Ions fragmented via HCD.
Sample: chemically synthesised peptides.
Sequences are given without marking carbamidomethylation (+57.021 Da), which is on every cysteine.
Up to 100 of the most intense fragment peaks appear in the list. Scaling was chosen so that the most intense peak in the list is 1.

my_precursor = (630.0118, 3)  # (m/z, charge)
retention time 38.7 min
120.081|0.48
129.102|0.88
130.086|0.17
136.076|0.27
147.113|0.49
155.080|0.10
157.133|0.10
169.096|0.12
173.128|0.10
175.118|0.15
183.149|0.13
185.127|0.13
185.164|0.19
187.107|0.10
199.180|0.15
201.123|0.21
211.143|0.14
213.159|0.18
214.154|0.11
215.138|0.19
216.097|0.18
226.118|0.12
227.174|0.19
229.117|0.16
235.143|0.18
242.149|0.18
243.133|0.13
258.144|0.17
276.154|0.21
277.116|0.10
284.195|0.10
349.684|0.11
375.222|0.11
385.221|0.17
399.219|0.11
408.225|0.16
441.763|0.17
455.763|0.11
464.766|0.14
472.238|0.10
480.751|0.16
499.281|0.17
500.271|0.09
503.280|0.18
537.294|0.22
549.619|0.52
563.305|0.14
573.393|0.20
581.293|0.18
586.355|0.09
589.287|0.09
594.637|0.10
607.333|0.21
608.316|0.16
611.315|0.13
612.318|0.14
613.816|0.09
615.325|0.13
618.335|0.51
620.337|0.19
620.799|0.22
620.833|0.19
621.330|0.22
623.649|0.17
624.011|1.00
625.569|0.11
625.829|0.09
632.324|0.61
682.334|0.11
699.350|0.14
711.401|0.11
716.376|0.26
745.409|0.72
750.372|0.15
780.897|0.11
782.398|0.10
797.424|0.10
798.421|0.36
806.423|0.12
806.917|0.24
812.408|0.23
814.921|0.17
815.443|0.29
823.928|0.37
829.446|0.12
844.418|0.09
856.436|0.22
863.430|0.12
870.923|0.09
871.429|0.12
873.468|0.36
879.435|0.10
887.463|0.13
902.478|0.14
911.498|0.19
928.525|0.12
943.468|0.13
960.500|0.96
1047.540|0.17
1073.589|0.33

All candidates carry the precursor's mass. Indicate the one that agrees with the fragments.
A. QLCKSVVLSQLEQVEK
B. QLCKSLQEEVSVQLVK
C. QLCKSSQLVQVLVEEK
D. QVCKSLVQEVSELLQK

A, peptide QLCKSVVLSQLEQVEK. Matched b and y ions stand at 18 for A, 4 for B, 4 for C and 6 for D.

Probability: 0.99
Peak identities: y1 at 147.113 | y2 at 276.154 | y3 at 375.222 | y4 at 503.280 | y5 at 632.324 | y6 at 745.409 | y7 at 873.468 | y8 at 960.500 | y8++ at 480.751 | y9 at 1073.589 | y9++ at 537.294 | y14++ at 823.928 | b2 at 242.149 | b6 at 716.376 | b7 at 815.443 | b7++ at 408.225 | b8 at 928.525 | b8++ at 464.766 | y1-H2O at 129.102 | y1-NH3 at 130.086 | y2-H2O at 258.144 | y7-NH3 at 856.436 | y8-NH3 at 943.468 | y8-NH3++ at 472.238 | b6-NH3 at 699.350 | b6-H2O++ at 349.684 | b7-H2O at 797.424 | b7-NH3 at 798.421 | b7-H2O++ at 399.219 | b8-NH3 at 911.498 | b8-H2O++ at 455.763 | b9-H2O++ at 499.281 | b10-H2O++ at 563.305 | b11-NH3++ at 620.337 | a2 at 214.154 | p-H2O+++ at 624.011 | internal SV-H2O at 169.096 | internal LS-CO at 173.128 | internal VL-CO at 185.164 | internal SV at 187.107 | internal LS at 201.123 | internal VL at 213.159 | internal LE-CO at 215.138 | internal SQ at 216.097 | internal VE at 229.117 | internal LE at 243.133 | b11-NH3++ isotope at 620.833 | b11-NH3++ 2nd isotope at 621.330